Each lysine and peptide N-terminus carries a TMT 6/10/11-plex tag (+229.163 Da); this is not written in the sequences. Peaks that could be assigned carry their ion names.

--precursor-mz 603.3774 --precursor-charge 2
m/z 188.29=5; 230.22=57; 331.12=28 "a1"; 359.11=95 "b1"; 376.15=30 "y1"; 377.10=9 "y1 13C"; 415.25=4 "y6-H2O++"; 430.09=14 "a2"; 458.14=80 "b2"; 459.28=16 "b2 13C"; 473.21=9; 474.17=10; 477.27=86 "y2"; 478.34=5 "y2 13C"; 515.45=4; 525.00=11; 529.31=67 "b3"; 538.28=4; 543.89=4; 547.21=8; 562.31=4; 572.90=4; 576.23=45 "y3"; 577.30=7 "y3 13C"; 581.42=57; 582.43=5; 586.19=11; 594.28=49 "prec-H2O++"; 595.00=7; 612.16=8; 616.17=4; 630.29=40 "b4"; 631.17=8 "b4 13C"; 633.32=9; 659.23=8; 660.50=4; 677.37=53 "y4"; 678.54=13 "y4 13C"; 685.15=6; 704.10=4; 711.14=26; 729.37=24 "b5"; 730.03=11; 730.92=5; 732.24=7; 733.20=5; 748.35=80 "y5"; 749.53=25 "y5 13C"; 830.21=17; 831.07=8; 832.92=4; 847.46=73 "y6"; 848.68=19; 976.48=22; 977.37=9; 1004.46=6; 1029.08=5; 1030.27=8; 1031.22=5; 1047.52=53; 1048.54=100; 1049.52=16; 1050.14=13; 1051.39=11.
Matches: {"EVATVTK": "99%"}
Modified residues: only the fixed ones
Molecular formula: C48[13C]8H98N10[15N]2O16
Mass error: -2.5 ppm
Bond coverage: 6 of 6
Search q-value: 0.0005
Measured neutral mass: 1204.740 Da

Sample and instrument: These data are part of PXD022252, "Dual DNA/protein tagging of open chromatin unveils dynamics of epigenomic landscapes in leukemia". The analysed material came from Homo sapiens. Peptides were produced with trypsin as the protease. For these measurements the instrument was LTQ Orbitrap and fragmentation was done by CID. The fragment scans are low resolution (about ±0.5 m/z).